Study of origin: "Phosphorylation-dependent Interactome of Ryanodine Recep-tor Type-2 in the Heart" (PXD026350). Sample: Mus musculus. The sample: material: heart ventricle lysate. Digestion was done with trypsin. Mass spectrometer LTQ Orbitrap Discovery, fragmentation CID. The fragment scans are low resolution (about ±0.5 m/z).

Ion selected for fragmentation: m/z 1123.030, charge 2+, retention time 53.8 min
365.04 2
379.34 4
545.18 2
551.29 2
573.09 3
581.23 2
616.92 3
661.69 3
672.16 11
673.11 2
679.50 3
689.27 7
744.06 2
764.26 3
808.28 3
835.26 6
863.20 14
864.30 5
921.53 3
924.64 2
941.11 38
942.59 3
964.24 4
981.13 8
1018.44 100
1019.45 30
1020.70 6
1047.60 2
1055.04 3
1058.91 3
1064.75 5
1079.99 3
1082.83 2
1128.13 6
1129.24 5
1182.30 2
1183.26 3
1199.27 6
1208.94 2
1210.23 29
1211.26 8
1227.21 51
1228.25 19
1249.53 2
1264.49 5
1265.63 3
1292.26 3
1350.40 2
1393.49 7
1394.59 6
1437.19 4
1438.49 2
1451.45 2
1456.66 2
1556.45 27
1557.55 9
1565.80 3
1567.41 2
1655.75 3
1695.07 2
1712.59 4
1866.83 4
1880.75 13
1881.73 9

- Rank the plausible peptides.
  * [Carbamidomethyl]-FC[Carbamidomethyl]PAGVYEFVPLEQGDGFR (0.85)

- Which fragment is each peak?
  551.29,y5
808.28,y7
1018.44,y9
1264.49,y11
1393.49,y12
1556.45,y13
1655.75,y14
1712.59,y15
1880.75,y17
941.11,y17++
365.04,b2
689.27,b6
981.13,b8
1128.13,b9
1227.21,b10
1866.83,b16
672.16,b6-NH3
673.11,b6-NH3 13C
1019.45,y9 13C
1129.24,b9 13C
1228.25,b10 13C
1265.63,y11 13C
1394.59,y12 13C
1557.55,y13 13C
1881.73,y17 13C

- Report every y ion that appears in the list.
  y5, y7, y9, y11, y12, y13, y14, y15 and y17.